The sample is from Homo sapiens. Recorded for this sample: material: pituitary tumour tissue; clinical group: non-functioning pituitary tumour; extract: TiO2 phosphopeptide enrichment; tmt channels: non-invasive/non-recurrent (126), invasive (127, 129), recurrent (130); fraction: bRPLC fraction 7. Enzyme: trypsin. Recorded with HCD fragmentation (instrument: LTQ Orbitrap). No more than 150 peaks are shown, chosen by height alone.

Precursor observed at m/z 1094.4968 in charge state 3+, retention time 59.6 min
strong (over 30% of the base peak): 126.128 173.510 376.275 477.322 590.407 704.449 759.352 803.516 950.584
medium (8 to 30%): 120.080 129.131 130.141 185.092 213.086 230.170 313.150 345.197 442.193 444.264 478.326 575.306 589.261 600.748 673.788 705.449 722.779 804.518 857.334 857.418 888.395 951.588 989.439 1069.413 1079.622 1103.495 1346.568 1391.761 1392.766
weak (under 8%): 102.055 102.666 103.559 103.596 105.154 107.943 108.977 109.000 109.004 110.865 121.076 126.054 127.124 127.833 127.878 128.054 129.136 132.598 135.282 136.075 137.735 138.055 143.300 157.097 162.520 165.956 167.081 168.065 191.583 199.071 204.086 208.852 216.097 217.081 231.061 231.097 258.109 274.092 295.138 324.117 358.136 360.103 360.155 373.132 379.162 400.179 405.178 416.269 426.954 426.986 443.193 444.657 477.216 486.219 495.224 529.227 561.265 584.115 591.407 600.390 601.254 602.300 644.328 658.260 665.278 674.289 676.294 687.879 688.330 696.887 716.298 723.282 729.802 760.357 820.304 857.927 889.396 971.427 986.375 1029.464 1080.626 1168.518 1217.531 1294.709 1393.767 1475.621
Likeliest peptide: [+229.1629]-DVMS[+79.9663]DETNNEETESPSQEFVNITK[+229.1629] (confident)
Elemental formula: C128[13C]8H216N31[15N]2O56PS
Calculated mass: 3280.4736 Da
Mass error: -1.5 ppm
Intensity explained: 77%
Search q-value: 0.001
Source protein: Microtubule-associated protein 1B (MAP1B, P46821)
Protein positions: 1141-1164
Measured neutral mass: 3280.469 Da
Peaks accounted for: 102.055: imm(E) | 120.080: imm(F) | 126.128: reporter ion | 127.124: reporter ion | 129.131: reporter ion | 129.136: reporter ion | 130.141: reporter ion | 157.097: internal SP-CO | 167.081: internal SP-H2O | 185.092: internal SP | 199.071: internal ES-H2O | 213.086: internal ET-H2O | 216.097: internal TN | 217.081: internal ES | 230.170: whole tag | 231.097: internal ET | 258.109: internal QE | 295.138: internal PSQ-H2O | 313.150: internal PSQ | 345.197: b1+ | 358.136: internal NNE | 373.132: internal NEE | 376.275: y1+ | 400.179: internal SPSQ | 405.178: internal QEF | 416.269: a2+ | 442.193: internal PSQE | 443.193: internal PSQE isotope | 444.264: b2+ | 477.322: y2+ | 478.326: y2+ isotope | 575.306: b3+ | 589.261: internal PSQEF | 590.407: y3+ | 591.407: y3+ isotope | 644.328: b4-H3PO4+ | 687.879: y10-NH3++ | 688.330: internal PSQEFV | 704.449: y4+ | 705.449: y4+ isotope | 759.352: b5-H3PO4+ | 760.357: b5-H3PO4+ isotope | 803.516: y5+ | 804.518: y5+ isotope | 857.334: b5+ | 888.395: b6-H3PO4+ | 889.396: b6-H3PO4+ isotope | 950.584: y6+ | 951.588: y6+ isotope | 986.375: b6+ | 989.439: b7-H3PO4+ | 1069.413: b7-H2O+ | 1079.622: y7+ | 1080.626: y7+ isotope | 1103.495: b8-H3PO4+ | 1217.531: b9-H3PO4+ | 1294.709: y9+ | 1346.568: b10-H3PO4+ | 1391.761: y10+ | 1392.766: y10+ isotope | 1393.767: y10+ 2nd isotope | 1475.621: b11-H3PO4+